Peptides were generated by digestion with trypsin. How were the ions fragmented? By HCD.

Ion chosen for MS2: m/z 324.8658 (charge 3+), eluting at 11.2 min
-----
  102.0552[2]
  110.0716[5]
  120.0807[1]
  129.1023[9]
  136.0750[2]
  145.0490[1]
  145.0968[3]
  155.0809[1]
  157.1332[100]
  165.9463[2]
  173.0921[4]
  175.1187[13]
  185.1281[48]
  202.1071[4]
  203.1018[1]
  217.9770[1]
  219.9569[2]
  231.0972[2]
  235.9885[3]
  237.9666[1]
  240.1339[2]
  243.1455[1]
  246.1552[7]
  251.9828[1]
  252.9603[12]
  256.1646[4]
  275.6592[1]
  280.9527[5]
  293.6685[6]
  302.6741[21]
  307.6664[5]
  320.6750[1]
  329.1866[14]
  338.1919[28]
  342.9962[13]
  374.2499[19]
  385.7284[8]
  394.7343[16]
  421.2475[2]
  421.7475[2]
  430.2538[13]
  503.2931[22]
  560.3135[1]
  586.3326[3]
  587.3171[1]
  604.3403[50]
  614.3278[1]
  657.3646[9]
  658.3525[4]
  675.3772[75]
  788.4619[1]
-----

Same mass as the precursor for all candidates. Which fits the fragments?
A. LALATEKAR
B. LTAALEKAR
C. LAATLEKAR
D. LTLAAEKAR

Answer: A
A count of matched b and y ions gives 12 for A, 5 for B, 9 for C and 5 for D.

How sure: 0.99
Marked peaks:
Imm-E: 102.0552
internal AT-CO: 145.0968
internal AT-H2O: 155.0809
a2: 157.1332
internal AT: 173.0921
y1: 175.1187
b2: 185.1281
internal TE-CO: 203.1018
internal TE: 231.0972
y4-H2O++: 243.1455
y2: 246.1552
internal ALA: 256.1646
y5-H2O++: 293.6685
y5++: 302.6741
y6-H2O++: 329.1866
y6++: 338.1919
y3: 374.2499
y7-H2O++: 385.7284
y7++: 394.7343
y8-H2O++: 421.2475
y8-H2O++ M+1: 421.7475
y8++: 430.2538
y4: 503.2931
y5-H2O: 586.3326
y5-NH3: 587.3171
y5: 604.3403
y6-H2O: 657.3646
y6-NH3: 658.3525
y6: 675.3772
y7: 788.4619